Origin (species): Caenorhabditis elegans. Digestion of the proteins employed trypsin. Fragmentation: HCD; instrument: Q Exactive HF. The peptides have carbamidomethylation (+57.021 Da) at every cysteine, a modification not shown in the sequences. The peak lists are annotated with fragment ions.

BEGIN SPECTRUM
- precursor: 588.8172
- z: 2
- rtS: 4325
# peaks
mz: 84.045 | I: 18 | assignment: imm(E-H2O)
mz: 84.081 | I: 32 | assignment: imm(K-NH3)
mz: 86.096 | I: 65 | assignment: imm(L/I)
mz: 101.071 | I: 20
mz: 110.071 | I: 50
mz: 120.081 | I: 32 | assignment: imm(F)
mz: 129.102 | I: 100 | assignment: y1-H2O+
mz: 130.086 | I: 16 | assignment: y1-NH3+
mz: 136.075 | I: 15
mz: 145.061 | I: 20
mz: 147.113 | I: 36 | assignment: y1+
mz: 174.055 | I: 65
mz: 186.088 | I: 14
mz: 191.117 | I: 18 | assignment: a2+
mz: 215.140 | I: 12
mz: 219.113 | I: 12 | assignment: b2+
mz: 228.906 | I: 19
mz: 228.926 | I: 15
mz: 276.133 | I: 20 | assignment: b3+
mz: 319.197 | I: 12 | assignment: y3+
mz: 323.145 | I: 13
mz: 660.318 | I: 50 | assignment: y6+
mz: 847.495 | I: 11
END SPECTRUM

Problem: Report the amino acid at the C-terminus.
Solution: The residue is lysine (K).

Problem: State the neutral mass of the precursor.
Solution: First m/z − 1.00728, then × 2: 1175.620 Da.

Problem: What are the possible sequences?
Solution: AFGLKPEDATK
How sure: 99%

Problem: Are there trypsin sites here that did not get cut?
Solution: Zero.

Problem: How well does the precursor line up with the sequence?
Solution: The computed m/z is 588.8166; the error is therefore +1.0 ppm.

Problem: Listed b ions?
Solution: b2 and b3.